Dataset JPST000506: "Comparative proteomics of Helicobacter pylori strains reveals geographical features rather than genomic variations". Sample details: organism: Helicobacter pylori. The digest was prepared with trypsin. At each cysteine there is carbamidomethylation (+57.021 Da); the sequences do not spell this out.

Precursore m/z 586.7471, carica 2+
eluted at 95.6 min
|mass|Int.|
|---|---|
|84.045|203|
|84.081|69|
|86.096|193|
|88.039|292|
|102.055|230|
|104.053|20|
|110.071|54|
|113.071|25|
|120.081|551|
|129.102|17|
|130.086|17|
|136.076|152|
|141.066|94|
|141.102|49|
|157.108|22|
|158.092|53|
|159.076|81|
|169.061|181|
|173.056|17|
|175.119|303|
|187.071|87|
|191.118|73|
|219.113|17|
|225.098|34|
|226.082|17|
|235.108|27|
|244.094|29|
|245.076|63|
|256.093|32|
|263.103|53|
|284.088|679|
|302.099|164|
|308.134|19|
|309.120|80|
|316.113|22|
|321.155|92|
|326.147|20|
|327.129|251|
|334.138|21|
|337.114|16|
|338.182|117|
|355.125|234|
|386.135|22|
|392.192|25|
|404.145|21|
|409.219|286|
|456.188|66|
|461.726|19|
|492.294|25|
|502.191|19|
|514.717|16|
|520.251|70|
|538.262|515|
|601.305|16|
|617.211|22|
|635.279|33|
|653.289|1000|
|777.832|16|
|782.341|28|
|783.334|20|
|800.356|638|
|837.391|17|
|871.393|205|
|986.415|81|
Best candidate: EGDAFDEAYR [0.99]
Elemental formula: C50H69N13O20; Monoisotopic mass: 1171.4782 Da; Precursor error: +1.2 ppm; Matched intensity: 84%; Bond coverage: 8 of 9; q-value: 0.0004; Protein's organism: Helicobacter pylori; Measured neutral mass: 1171.480 Da; Order not fixed by the main ion series: E1-G2
Identified fragments:
- y1, 175.119
- y2, 338.182
- y3, 409.219
- y4, 538.262
- y5, 653.289
- y6, 800.356
- y7, 871.393
- y8, 986.415
- b2, 187.071
- b3, 302.099
- y1-H2O, 157.108
- y1-NH3, 158.092
- y2-NH3, 321.155
- y3-NH3, 392.192
- y4-H2O, 520.251
- y5-H2O, 635.279
- y6-H2O, 782.341
- y6-NH3, 783.334
- b2-H2O, 169.061
- b3-H2O, 284.088
- b4-H2O, 355.125
- b5-H2O, 502.191
- a1, 102.055
- a2, 159.076
- internal-GD, 173.056
- internal-AF-CO, 191.118
- internal-AF, 219.113
- internal-AY, 235.108
- internal-GDA, 244.094
- internal-DE, 245.076
- internal-FD, 263.103
- internal-DEA, 316.113
- internal-DAF, 334.138
- E-H2O immonium, 84.045
- D immonium, 88.039
- F immonium, 120.081
- Y immonium, 136.076